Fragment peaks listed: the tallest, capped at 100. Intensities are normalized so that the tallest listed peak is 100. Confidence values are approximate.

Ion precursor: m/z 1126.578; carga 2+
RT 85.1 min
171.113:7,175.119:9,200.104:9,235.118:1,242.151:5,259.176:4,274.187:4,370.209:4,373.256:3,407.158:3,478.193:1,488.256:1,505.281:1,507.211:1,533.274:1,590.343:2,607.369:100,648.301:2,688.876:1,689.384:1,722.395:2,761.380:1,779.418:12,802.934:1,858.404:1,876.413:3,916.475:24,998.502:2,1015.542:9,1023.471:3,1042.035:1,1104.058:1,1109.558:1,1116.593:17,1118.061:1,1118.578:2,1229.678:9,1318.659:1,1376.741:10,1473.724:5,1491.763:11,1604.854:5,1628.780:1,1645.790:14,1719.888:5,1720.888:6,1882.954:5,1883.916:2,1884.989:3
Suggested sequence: GIAQYDLDFLTVHGDPHVVR [confident, 99%]
Modified residues: none
Chemical formula: C102H154N28O30
Theoretical neutral mass: 2251.1386 Da
Matched intensity: 94%
Bond coverage: 17 of 19
Protein match: Orotidine 5'-phosphate decarboxylase (pyrF, A1AY33)
Measured neutral mass: 2251.141 Da
Stretches of unproven order: G1-I2, P16-H17
Interpreted peaks:
m/z 175.119: y1
m/z 274.187: y2
m/z 373.256: y3
m/z 607.369: y5
m/z 722.395: y6
m/z 779.418: y7
m/z 916.475: y8
m/z 1015.542: y9
m/z 1116.593: y10
m/z 1229.678: y11
m/z 1376.741: y12
m/z 688.876: y12++
m/z 1491.763: y13
m/z 1604.854: y14
m/z 802.934: y14++
m/z 1719.888: y15
m/z 1882.954: y16
m/z 171.113: b2
m/z 242.151: b3
m/z 370.209: b4
m/z 533.274: b5
m/z 648.301: b6
m/z 761.380: b7
m/z 876.413: b8
m/z 1023.471: b9
m/z 1473.724: b13
m/z 1645.790: b15
m/z 590.343: y5-NH3
m/z 858.404: b8-H2O
m/z 1318.659: b12-H2O
m/z 505.281: a5
m/z 1118.061: p-NH3++
m/z 200.104: internal AQ
m/z 235.118: internal PH
m/z 407.158: internal QYD
m/z 478.193: internal AQYD
m/z 507.211: internal YDLD
m/z 689.384: y12++ 13C
m/z 1720.888: y15 13C

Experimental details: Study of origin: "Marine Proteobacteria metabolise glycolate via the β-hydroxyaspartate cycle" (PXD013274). Origin (species): Paracoccus denitrificans PD1222. Mid-exponential cells in minimal medium with succinate or glycolate; SDS lysis with heat and sonication, TCEP reduction, iodoacetamide alkylation, SP3 cleanup, trypsin digestion, C18 desalting; LC-MS/MS on Q Exactive. Sample conditions: strain: PD1222; material: cells; time: mid-exponential phase; extract: SDS lysate, tryptic peptides (SP3). The enzyme used for digestion was trypsin. Tandem mass spectra were obtained on Q Exactive.